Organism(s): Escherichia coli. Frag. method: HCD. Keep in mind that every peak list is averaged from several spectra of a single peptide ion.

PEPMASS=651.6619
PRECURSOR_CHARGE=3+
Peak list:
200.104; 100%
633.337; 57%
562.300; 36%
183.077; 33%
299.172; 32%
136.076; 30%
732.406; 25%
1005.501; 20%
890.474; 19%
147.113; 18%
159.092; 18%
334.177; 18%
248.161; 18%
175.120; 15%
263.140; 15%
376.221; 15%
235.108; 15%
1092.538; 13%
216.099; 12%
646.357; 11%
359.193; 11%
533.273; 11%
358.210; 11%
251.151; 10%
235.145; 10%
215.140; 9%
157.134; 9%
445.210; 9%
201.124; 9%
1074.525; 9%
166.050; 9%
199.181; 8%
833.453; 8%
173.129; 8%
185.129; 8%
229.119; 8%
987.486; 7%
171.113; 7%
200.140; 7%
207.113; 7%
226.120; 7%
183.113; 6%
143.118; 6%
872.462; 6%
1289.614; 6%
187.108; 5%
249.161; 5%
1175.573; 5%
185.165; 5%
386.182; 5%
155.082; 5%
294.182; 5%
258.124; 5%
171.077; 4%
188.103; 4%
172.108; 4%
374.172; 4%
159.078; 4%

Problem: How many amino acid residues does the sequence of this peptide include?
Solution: 18 residues in total.

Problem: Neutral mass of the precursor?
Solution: By the relation M = (m/z − 1.00728) × 3, M is 1951.964 Da.

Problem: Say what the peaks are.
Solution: 147.113 y1 +K | 248.161 y2 +T | 376.221 y3 +Q | 562.300 y4 +W | 633.337 y5 +A | 732.406 y6 +V | 833.453 y7 +T | 890.474 y8 +G | 1005.501 y9 +D | 1092.538 y10 +S | 200.104 b2 +AQ | 299.172 b3 +V | 533.273 b5 +YA | 646.357 b6 +L | 358.210 y3-H2O | 359.193 y3-NH3 | 872.462 y8-H2O | 987.486 y9-H2O | 1074.525 y10-H2O | 1175.573 y11-H2O | 1289.614 y12-H2O | 183.077 b2-NH3 | 445.210 b4-NH3 | 172.108 a2 | 143.118 internal VA-CO | 157.134 internal AL-CO | 159.078 internal GT | 171.113 internal VA | 173.129 internal TV-CO | 183.113 internal TV-H2O | 185.129 internal AL | 188.103 internal NT-CO | 201.124 internal TV | 207.113 internal YA-CO | 216.099 internal NT | 235.108 internal YA | 235.145 internal VY-CO | 258.124 internal AW | 263.140 internal VY | 334.177 internal VYA | 386.182 internal AWQ | 136.076 immonium Y | 159.092 immonium W | 249.161 y2 M+1

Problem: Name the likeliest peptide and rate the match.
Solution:
#1 AQVYALNTSDGTVAWQTK (prob. 99%)

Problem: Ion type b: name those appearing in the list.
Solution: b2, b3, b5 and b6.